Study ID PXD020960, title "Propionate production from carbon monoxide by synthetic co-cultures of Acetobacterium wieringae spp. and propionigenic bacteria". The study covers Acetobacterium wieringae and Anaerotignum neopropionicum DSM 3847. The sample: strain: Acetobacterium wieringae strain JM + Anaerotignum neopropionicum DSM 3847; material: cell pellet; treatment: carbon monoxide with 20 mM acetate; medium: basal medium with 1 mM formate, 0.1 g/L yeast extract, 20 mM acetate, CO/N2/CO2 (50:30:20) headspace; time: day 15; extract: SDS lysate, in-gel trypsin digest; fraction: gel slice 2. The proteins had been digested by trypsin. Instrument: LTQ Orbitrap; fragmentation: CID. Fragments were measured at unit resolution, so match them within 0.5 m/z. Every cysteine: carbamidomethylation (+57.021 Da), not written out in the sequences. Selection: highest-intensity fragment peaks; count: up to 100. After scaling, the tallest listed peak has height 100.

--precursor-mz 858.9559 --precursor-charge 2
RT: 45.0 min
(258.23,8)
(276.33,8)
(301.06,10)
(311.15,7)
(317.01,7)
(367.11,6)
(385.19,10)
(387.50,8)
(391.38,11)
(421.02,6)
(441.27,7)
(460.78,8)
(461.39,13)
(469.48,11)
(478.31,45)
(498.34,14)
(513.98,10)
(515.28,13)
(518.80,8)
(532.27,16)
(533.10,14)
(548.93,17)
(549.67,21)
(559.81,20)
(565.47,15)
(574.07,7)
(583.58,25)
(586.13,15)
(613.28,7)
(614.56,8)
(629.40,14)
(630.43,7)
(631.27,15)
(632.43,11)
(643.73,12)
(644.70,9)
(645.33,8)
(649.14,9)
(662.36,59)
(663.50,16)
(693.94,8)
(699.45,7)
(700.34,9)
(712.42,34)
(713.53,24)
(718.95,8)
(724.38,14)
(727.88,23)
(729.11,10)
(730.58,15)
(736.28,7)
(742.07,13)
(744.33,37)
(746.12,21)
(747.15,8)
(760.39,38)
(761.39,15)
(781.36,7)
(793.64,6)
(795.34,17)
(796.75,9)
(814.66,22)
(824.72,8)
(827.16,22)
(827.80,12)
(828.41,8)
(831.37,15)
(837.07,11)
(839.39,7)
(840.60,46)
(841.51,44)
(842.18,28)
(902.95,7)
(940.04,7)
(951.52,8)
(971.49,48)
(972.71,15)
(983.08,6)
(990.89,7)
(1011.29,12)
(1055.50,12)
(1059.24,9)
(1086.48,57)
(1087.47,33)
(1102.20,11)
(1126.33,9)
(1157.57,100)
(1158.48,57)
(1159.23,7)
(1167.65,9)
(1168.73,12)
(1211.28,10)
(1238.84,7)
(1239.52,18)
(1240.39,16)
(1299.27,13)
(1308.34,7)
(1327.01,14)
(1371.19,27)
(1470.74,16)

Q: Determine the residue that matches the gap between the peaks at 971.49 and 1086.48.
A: The spacing comes out at 114.99. That corresponds to aspartate (D), residue mass 115.03.

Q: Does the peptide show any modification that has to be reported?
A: No, none.

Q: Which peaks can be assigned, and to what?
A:
258.23,y2-H2O
276.33,y2
478.31,y4
532.27,a5 or y5-NH3
613.28,b6-H2O
631.27,b6
645.33,y6-NH3
662.36,y6
663.50,y6 M+1
744.33,y7-NH3
746.12,b7
747.15,b7 M+1
971.49,y9
1055.50,b10
1086.48,y10
1087.47,y10 M+1
1157.57,y11
1158.48,y11 M+1
1168.73,b11
1239.52,b12 or y12-NH3
1470.74,y14

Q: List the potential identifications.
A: VFVDVADIPVLASDEK [very high, 99%]

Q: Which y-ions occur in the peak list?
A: y2, y4, y6, y9, y10, y11 and y14.

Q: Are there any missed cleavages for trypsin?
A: None were missed.

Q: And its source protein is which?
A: Beta-lactamase family protein (FXB42_13400, A0A5D0WJ77, Acetobacterium wieringae), residues 574 to 589; number of other genes with the same peptide: 1.